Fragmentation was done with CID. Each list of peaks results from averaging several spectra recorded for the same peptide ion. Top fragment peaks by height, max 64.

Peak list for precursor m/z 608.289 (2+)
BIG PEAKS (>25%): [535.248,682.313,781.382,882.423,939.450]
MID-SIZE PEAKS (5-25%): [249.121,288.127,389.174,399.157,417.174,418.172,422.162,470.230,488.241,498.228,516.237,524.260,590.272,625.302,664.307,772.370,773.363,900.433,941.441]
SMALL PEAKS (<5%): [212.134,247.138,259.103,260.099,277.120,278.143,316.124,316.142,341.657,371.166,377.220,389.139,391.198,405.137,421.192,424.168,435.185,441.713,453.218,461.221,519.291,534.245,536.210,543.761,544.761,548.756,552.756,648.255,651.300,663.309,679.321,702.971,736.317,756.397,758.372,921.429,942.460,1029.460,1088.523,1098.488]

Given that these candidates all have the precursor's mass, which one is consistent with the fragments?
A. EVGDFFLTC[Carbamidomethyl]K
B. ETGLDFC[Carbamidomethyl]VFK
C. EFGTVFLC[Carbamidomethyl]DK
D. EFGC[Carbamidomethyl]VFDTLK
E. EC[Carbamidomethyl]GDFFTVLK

The answer is C.

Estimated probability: 99%
Peak assignments:
- y5, 682.313
- y8, 939.450
- y6, 781.382
- y4, 535.248
- y7, 882.423
- y8(2+), 470.230
- y3, 422.162
- b4-18, 417.174
- b5-18, 516.237
- a2, 249.121
- b4-18 iso1, 418.172
- y5-18, 664.307
- internal-LC[Carbamidomethyl]D, 389.139
- y8-18(2+), 461.221
- y3-17, 405.137
- b2-18, 259.103
- b3-18, 316.124
- b6-18, 663.309
- b4, 435.185
- y7(2+), 441.713
- y5(2+), 341.657
- y9(2+), 543.761
- b2, 277.120
- internal-VF, 247.138
- internal-FLC[Carbamidomethyl], 421.192
- y6(2+), 391.198
- b5, 534.245
- internal-FLC[Carbamidomethyl]D, 536.210
- y8-18, 921.429